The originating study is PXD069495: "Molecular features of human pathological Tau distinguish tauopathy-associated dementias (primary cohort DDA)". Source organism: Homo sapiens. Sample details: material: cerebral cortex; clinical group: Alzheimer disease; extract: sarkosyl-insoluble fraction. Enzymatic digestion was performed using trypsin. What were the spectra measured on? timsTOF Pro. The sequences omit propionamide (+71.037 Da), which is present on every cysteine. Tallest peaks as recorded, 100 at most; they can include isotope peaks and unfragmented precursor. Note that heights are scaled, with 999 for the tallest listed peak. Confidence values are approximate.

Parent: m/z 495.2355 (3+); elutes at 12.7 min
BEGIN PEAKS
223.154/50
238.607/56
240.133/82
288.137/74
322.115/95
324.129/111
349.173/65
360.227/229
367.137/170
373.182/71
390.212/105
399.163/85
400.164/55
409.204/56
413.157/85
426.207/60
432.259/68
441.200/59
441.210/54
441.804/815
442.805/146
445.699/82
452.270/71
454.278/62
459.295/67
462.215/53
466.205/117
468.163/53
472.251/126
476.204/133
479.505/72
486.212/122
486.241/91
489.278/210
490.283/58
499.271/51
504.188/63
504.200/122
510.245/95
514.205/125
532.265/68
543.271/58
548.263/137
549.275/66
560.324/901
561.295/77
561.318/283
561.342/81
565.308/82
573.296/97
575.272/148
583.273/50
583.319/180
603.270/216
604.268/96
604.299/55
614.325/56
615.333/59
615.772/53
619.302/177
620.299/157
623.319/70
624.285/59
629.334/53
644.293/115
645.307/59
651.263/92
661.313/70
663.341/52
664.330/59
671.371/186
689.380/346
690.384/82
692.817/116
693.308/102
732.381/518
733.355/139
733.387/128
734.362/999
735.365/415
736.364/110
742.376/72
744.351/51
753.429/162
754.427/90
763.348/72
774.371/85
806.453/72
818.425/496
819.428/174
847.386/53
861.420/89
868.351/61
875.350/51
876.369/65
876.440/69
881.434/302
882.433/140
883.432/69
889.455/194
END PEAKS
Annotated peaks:
390.212 y3
489.278 y4
560.324 y5
734.362 y6
881.434 y7
624.285 y10++
692.817 y11++
462.215 y11+++
466.205 b4
603.270 b5
373.182 y3-NH3
472.251 y4-NH3
615.772 y10-NH3++
575.272 a5
367.137 int. HDN
504.200 int. HDNH
514.205 int. DNHF
490.283 y4 isotope
735.365 y6 isotope
736.364 y6 2nd isotope
882.433 y7 isotope
883.432 y7 2nd isotope
Possible peptides:
#1 VHDNHFCAVNTR | firm
Molecular formula: C62H94N22O19S; Monoisotopic mass: 1482.6786 Da; Backbone bonds with an ion: 8 of 11; Protein: Coronin-2B (CORO2B, Q9UQ03); Peptide ends: one end was not made by the enzyme; Residues whose order the peaks leave open: D3-N4, N10-R12